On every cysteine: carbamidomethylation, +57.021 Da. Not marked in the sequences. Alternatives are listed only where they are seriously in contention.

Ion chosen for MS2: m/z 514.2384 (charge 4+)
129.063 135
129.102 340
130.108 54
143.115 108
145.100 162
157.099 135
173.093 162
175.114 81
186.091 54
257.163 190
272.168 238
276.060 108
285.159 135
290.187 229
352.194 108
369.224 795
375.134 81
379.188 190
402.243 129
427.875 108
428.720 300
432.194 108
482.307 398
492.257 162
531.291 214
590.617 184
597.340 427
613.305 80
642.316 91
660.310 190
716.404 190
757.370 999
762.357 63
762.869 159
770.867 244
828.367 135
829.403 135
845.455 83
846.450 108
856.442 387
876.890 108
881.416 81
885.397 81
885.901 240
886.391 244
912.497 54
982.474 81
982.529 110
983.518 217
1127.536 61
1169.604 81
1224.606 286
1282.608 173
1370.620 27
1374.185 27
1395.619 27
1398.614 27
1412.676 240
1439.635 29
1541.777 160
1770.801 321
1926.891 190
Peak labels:
402.243  y3 +NIR
531.291  y4 +E
716.404  y6 +GK
845.455  y7 +E
1282.608  y10 +NWH
885.397  y14(2+)
186.091  b3 +GAG
285.159  b4 +V
876.890  y14-17(2+)
257.163  a4
Top hit: GAGVDDQENWHEGKENIR [0.90]
Elemental formula: C85H128N28O32; Theoretical neutral mass: 2052.9249 Da; Precursor mass error: -0.2 ppm; Bonds covered: 7 of 17; Precursor neutral mass: 2052.924 Da; Residues the ladder does not order: G1-G3, D5-E8, N9-H11, G13-K14, N16-R18

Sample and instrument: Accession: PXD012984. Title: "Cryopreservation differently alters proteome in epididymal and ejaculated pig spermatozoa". The sample derives from Sus scrofa domesticus. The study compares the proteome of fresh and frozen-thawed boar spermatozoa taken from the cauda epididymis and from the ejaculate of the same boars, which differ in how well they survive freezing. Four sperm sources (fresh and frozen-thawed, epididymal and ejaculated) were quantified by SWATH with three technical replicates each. Protease for the digest: trypsin. Acquired on TripleTOF 5600.